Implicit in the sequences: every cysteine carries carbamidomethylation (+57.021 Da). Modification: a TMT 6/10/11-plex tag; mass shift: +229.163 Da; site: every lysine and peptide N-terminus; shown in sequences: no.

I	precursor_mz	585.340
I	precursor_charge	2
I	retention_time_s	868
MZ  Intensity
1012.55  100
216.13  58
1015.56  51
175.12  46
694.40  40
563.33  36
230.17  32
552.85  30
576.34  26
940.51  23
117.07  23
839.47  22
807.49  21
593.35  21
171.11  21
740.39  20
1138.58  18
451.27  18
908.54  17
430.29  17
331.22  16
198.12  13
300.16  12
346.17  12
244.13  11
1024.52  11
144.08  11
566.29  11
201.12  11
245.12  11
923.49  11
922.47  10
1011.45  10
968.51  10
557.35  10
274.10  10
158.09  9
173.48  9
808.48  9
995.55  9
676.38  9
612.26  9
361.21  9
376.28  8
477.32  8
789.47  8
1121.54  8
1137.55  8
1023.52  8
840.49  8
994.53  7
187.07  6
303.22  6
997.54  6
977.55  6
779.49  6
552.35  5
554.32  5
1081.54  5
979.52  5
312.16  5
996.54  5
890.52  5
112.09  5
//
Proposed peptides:
  TVYTITSR - 99%
PTMs: only the fixed ones; Protein: Uncharacterized protein (CHLRE_01g038200v5, A0A2K3E767); Residues: 80-87; Order not fixed by the main ion series: none
Fragment annotation:
112.09,R-NH3 immonium
158.09,y1-NH3
175.12,y1
230.17,whole tag
245.12,y2-NH3
303.22,a1
331.22,b1
346.17,y3-NH3
430.29,b2
576.34,p-H2O 2+
593.35,b3
676.38,b4-H2O
694.40,b4
740.39,y6
779.49,a5
789.47,b5-H2O
807.49,b5
839.47,y7
890.52,b6-H2O
908.54,b6
977.55,b7-H2O
995.55,b7

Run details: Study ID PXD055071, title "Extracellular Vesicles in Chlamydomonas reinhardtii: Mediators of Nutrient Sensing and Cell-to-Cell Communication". The sample was sourced from Chlamydomonas reinhardtii. Conditions of this sample: material: extracellular vesicles from culture medium. The digestion used trypsin. Measured on Orbitrap Fusion (HCD).